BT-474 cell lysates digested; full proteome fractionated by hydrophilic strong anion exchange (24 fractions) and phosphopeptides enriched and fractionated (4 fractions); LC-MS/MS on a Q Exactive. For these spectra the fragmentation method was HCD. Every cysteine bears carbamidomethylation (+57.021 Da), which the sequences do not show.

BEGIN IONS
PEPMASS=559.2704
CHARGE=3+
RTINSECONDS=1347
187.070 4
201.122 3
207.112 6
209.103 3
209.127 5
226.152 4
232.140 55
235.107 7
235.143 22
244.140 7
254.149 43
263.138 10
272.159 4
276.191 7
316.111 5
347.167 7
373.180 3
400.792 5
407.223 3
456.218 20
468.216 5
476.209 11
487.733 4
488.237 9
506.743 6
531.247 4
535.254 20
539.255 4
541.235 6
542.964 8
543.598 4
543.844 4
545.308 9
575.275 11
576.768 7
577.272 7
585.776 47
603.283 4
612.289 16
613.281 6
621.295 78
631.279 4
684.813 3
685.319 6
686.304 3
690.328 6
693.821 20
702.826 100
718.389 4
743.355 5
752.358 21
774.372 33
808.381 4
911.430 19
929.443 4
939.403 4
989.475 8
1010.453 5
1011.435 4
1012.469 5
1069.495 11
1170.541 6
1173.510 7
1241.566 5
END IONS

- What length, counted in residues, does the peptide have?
  Residue count: 16.

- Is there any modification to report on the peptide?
  No reportable modification.

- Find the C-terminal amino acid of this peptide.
  Residue: arginine (R).

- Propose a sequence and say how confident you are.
  ATVYATGTHAQVEDGR - confident, 99%

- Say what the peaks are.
  y13^2+ at 702.826, y12^2+ at 621.295, y2 at 232.140, y11^2+ at 585.776, b3-H2O at 254.149, y7 at 774.372, VY-CO internal at 235.143, y14^2+ at 752.358, y8^2+ at 456.218, y13-H2O^2+ at 693.821, y10^2+ at 535.254, y8 at 911.430, y12-H2O^2+ at 612.289, y10 at 1069.495, y4 at 476.209, y5 at 575.275, VY internal at 263.138, y11-H2O^2+ isotope at 577.272, YA internal at 235.107, y3 at 347.167, y11-H2O^2+ at 576.768, y9^2+ at 506.743, y11 at 1170.541, YA-CO internal at 207.112, y6-H2O at 685.319, y9 at 1012.469, y14-H2O^2+ at 743.355, b3 at 272.159, TV internal at 201.122, y6-NH3 at 686.304, HA internal at 209.103